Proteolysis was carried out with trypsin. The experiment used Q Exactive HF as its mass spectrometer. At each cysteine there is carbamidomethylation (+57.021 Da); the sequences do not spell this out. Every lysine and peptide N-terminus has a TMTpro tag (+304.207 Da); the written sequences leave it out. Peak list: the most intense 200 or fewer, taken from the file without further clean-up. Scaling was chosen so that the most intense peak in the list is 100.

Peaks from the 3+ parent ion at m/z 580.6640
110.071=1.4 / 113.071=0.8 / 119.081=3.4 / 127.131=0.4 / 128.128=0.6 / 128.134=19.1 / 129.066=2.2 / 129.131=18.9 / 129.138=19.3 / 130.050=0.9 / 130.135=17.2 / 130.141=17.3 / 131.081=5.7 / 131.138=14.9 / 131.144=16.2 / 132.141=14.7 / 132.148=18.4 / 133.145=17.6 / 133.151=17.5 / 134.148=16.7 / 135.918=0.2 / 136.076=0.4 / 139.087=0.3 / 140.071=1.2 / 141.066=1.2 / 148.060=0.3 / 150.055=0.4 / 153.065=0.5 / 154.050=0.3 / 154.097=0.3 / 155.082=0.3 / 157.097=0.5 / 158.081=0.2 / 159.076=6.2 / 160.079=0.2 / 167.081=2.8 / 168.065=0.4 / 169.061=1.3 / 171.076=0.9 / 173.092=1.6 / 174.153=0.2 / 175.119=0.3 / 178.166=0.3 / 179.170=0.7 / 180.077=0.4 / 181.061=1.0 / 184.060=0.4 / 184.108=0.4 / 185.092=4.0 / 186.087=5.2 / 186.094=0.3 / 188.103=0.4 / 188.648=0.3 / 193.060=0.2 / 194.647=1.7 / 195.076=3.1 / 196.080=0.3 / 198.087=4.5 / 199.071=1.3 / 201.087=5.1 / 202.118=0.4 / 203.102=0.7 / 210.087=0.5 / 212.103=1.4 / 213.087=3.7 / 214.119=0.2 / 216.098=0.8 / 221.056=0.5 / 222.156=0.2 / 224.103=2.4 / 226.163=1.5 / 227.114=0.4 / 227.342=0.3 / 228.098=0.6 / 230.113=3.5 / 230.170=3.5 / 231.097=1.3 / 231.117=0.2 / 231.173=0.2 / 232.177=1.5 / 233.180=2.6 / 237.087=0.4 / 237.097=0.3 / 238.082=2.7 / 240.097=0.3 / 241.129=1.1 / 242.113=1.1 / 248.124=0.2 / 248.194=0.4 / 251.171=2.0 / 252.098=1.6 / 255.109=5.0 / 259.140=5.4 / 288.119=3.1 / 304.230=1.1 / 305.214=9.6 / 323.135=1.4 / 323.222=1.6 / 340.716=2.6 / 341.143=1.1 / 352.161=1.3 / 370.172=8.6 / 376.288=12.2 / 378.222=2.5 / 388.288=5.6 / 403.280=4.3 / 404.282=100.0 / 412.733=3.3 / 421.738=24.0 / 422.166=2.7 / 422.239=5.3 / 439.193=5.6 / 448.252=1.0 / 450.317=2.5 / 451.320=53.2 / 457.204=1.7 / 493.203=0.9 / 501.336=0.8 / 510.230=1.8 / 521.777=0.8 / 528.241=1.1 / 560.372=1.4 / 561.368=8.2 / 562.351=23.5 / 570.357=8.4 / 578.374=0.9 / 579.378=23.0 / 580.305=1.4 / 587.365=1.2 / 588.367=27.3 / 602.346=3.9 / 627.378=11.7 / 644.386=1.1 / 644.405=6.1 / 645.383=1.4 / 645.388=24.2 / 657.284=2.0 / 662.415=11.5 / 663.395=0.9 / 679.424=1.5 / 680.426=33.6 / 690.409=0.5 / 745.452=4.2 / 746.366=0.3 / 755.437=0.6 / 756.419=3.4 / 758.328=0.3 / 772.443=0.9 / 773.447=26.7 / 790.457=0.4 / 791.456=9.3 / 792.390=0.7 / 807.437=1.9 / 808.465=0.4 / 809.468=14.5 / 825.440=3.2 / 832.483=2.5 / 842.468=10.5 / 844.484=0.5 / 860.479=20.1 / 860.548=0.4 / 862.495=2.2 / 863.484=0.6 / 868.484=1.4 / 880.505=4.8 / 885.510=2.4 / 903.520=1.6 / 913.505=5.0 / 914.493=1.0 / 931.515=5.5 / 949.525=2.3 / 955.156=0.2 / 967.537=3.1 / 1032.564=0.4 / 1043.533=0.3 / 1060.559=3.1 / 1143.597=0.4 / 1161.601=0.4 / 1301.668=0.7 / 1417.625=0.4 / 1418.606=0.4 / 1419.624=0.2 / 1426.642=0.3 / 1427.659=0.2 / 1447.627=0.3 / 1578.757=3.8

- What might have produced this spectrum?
  VPSGQSAETQK (prob. 0.99)

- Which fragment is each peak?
  127.131 → reporter ion
128.128 → reporter ion
128.134 → reporter ion
129.131 → reporter ion
129.138 → reporter ion
130.135 → reporter ion
130.141 → reporter ion
131.081 → int(SA-CO)
131.138 → reporter ion
131.144 → reporter ion
132.141 → reporter ion
132.148 → reporter ion
133.145 → reporter ion
133.151 → reporter ion
134.148 → reporter ion
141.066 → int(SA-H2O)
157.097 → int(PS-CO)
159.076 → int(SA)
160.079 → int(SA) 13C
167.081 → int(PS-H2O)
173.092 → int(AE-CO)
185.092 → int(PS)
186.087 → int(GQ)
186.094 → int(PS) 13C
188.103 → int(QS-CO)
198.087 → int(QS-H2O)
201.087 → int(AE)
202.118 → int(TQ-CO)
203.102 → int(ET-CO)
212.103 → int(TQ-H2O)
213.087 → int(ET-H2O)
216.098 → int(QS)
224.103 → int(PSG-H2O)
226.163 → y1++
230.113 → int(TQ)
231.097 → int(ET)
231.117 → int(TQ) 13C
242.113 → int(PSG)
288.119 → int(SAE)
305.214 → cleaved tag
340.716 → y3++
370.172 → int(PSGQ)
376.288 → a1
404.282 → b1
451.320 → y1
457.204 → int(PSGQS)
501.336 → b2
528.241 → int(PSGQSA)
560.372 → a3
561.368 → y2-H2O
562.351 → y2-NH3
570.357 → b3-H2O
588.367 → b3
627.378 → b4-H2O
645.388 → b4
662.415 → y3-H2O
663.395 → y3-NH3
680.426 → y3
745.452 → a5
755.437 → b5-H2O
756.419 → b5-NH3
773.447 → b5
791.456 → y4-H2O
809.468 → y4
832.483 → a6
842.468 → b6-H2O
860.479 → b6
862.495 → y5-H2O
863.484 → y5-NH3
880.505 → y5
903.520 → a7
913.505 → b7-H2O
914.493 → b7-NH3
931.515 → b7
949.525 → y6-H2O
967.537 → y6
1032.564 → a8
1043.533 → b8-NH3
1060.559 → b8
1143.597 → b9-H2O
1161.601 → b9

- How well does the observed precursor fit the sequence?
  The calculated value is m/z 580.6643, and the resulting error is -0.5 ppm.

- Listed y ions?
  y1, y3, y4, y5 and y6.

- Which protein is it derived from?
  N-alpha-acetyltransferase 50 (Naa50, A0A8I5ZQ10), residues 177 to 187.